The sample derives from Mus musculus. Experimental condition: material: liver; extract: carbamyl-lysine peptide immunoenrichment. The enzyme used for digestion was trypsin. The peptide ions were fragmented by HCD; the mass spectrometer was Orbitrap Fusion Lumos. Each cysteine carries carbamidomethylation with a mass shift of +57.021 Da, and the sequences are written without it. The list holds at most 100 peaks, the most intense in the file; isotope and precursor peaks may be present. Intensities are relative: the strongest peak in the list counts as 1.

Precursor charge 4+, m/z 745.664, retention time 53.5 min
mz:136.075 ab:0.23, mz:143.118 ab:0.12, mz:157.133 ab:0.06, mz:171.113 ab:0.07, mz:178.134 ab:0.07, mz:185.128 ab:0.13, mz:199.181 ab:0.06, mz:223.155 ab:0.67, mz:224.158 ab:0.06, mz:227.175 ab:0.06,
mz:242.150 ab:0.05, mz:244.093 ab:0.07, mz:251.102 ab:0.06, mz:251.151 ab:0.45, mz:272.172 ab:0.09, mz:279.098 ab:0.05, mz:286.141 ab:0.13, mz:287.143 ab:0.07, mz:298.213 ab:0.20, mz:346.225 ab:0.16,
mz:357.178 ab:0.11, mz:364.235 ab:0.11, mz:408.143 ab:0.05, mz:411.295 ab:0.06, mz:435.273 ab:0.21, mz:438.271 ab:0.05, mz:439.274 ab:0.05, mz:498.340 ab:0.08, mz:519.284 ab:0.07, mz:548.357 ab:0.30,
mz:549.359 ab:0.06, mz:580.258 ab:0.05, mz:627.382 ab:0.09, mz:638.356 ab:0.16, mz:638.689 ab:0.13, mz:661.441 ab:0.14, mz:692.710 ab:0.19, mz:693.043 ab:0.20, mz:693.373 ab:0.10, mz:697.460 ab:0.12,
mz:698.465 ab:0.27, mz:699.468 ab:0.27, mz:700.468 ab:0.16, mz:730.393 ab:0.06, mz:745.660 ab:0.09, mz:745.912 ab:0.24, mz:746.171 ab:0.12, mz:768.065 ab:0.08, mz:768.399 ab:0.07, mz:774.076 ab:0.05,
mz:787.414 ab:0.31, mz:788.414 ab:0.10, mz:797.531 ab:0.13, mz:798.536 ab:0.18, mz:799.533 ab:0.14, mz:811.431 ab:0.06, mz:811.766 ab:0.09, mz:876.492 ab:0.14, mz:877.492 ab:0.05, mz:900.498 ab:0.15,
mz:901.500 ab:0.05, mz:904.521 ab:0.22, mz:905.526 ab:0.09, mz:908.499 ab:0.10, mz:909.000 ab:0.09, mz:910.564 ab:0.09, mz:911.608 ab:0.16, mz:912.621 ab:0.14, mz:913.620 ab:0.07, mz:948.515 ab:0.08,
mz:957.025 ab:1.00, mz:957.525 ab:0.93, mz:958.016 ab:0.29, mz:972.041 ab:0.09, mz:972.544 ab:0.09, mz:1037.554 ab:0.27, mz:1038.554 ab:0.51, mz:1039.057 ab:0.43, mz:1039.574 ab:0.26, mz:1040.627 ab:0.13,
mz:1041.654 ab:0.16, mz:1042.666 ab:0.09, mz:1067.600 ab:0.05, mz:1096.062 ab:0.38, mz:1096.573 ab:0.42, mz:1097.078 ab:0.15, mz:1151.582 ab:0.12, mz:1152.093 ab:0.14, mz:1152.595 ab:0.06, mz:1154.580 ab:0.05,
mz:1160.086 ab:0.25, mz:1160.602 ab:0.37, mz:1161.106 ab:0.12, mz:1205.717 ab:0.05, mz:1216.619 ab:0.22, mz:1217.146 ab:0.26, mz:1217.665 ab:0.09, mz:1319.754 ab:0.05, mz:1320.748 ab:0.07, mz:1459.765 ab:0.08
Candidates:
1. HILAILQDYPSLRPPIDHLCELLPR: firm, 99%
Modifications: only the fixed ones
Formula: C136H219N37O36S
Bond coverage: 16 of 24
Protein match: NADPH--cytochrome P450 reductase (Por, P37040)
Residues: 426-450
Species: Mus musculus
Neutral mass: 2978.627 Da
Residues the ladder does not order: H1-I2, S11-R13, P14-D17, P24-R25
Fragment matches: 272.172 y(2); 498.340 y(4); 627.382 y(5); 787.414 y(6); 900.498 y(7); 1037.554 y(8); 519.284 y(8)++; 1459.765 y(12); 730.393 y(12)++; 908.499 y(15)++; 957.025 y(16)++; 638.356 y(16)+++; 1038.554 y(17)++; 692.710 y(17)+++; 1096.062 y(18)++; 1160.086 y(19)++; 811.431 y(20)+++; 251.151 b(2); 364.235 b(3); 435.273 b(4); 548.357 b(5); 661.441 b(6); 904.521 b(8); 1067.600 b(9); 972.041 b(17)++; 948.515 y(16)-NH3++; 1151.582 y(19)-NH3++; 346.225 b(3)-H2O; 223.155 a(2); 745.660 precursor++++; 157.133 internal LA-CO; 185.128 internal LA; 199.181 internal IL-CO; 227.175 internal IL; 242.150 internal LQ; 244.093 internal QD; 251.102 internal DY-CO; 279.098 internal DY; 298.213 internal ILA; 357.178 internal LQD; 411.295 internal ILAI; 136.075 Imm-Y; 224.158 a(2) isotope; 549.359 b(5) isotope; 638.689 y(16)+++ isotope; 693.043 y(17)+++ isotope; 693.373 y(17)+++ 2nd isotope; 745.912 precursor++++ isotope; 788.414 y(6) isotope; 811.766 y(20)+++ isotope; 901.500 y(7) isotope; 905.526 b(8) isotope; 909.000 y(15)++ isotope; 957.525 y(16)++ isotope; 972.544 b(17)++ isotope; 1039.057 y(17)++ isotope; 1096.573 y(18)++ isotope; 1097.078 y(18)++ 2nd isotope; 1152.093 y(19)-NH3++ isotope; 1152.595 y(19)-NH3++ 2nd isotope